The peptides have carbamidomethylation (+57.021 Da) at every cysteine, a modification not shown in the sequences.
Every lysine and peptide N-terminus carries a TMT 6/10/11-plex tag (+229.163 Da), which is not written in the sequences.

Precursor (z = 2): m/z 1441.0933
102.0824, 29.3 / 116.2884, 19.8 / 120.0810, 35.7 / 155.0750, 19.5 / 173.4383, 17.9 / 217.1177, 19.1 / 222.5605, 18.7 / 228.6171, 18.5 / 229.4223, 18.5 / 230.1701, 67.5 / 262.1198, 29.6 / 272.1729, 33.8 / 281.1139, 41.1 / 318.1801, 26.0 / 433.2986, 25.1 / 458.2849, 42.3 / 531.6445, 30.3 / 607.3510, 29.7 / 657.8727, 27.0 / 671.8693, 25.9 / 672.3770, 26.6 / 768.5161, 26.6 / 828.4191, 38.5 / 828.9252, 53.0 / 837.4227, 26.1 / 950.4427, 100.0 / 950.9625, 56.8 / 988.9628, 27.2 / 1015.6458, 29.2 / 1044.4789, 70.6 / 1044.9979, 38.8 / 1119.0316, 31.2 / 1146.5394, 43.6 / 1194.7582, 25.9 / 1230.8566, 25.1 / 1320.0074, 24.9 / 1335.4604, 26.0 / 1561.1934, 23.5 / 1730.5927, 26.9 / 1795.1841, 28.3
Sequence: VEAKEES[Phospho]EES[Phospho]DEDMGFGLFD
Match confidence: toss-up, 60%
Close rivals: something unlisted (toss-up, 40%)
Peak annotations:
102.0824, 29.3 [n/a] / 116.2884, 19.8 [n/a] / 120.0810, 35.7 [Imm-F] / 155.0750, 19.5 [n/a] / 173.4383, 17.9 [n/a] / 217.1177, 19.1 [n/a] / 222.5605, 18.7 [n/a] / 228.6171, 18.5 [n/a] / 229.4223, 18.5 [n/a] / 230.1701, 67.5 [intact tag] / 262.1198, 29.6 [n/a] / 272.1729, 33.8 [n/a] / 281.1139, 41.1 [y2] / 318.1801, 26.0 [n/a] / 433.2986, 25.1 [n/a] / 458.2849, 42.3 [b2] / 531.6445, 30.3 [n/a] / 607.3510, 29.7 [n/a] / 657.8727, 27.0 [n/a] / 671.8693, 25.9 [n/a] / 672.3770, 26.6 [n/a] / 768.5161, 26.6 [n/a] / 828.4191, 38.5 [n/a] / 828.9252, 53.0 [n/a] / 837.4227, 26.1 [n/a] / 950.4427, 100.0 [n/a] / 950.9625, 56.8 [n/a] / 988.9628, 27.2 [n/a] / 1015.6458, 29.2 [n/a] / 1044.4789, 70.6 [n/a] / 1044.9979, 38.8 [n/a] / 1119.0316, 31.2 [n/a] / 1146.5394, 43.6 [n/a] / 1194.7582, 25.9 [n/a] / 1230.8566, 25.1 [n/a] / 1320.0074, 24.9 [n/a] / 1335.4604, 26.0 [n/a] / 1561.1934, 23.5 [n/a] / 1730.5927, 26.9 [n/a] / 1795.1841, 28.3 [n/a]

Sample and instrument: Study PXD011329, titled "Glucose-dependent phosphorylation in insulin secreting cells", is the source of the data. The sample material stems from Rattus norvegicus. Sample conditions: strain: INS-1E; material: cell lysate; medium: Krebs-Ringer bicarbonate HEPES buffer; extract: TiO2 phosphopeptide-enriched; multiplexed conditions: high glucose 16.7 mM and low glucose 2.5 mM at 5, 30 and 60 min. The proteins were cleaved with trypsin. The mass spectrometer was LTQ Orbitrap Elite.